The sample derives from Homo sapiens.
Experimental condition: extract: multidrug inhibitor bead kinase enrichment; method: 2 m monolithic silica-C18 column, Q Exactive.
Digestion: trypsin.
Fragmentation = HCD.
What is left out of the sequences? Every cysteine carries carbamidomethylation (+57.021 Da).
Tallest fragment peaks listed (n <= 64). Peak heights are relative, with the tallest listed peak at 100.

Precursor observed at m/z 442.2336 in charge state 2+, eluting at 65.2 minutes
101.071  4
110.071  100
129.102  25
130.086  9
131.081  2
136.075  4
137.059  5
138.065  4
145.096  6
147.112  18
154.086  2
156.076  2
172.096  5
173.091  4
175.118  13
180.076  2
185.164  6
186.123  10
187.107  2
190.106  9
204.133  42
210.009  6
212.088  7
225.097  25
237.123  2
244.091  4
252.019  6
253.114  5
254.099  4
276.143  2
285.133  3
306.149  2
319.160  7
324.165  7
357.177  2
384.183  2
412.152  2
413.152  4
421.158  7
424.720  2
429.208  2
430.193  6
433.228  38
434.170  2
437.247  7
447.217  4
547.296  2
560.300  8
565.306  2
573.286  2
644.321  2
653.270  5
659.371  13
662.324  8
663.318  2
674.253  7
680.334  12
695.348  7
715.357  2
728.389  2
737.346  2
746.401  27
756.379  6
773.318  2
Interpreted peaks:
ion	m/z
Imm-Q	101.071
Imm-H	110.071
y1-H2O	129.102
y1-NH3	130.086
y1	147.112
y2-H2O	186.123
y2-NH3	187.107
y2	204.133
b2	225.097
internal-QN[+0.9840]	244.091
y3	319.160
b3	324.165
internal-IQN[+0.9840]	357.177
y4-H2O	429.208
y4-NH3	430.193
prec-H2O++	433.228
b4	437.247
y4	447.217
b5-H2O	547.296
y5	560.300
b5	565.306
y6	659.371
b6-H2O	662.324
b6	680.334
y7-H2O	728.389
y7	746.401
Peptide: HSVIQN[+0.9840]GK
Confidence in the match: 0.99
Chemical formula: C37H62N12O13
Monoisotopic mass: 882.4559 Da
Error: -3.7 ppm
Backbone bonds with an ion: 7 of 7
Order not shown by the fragments: none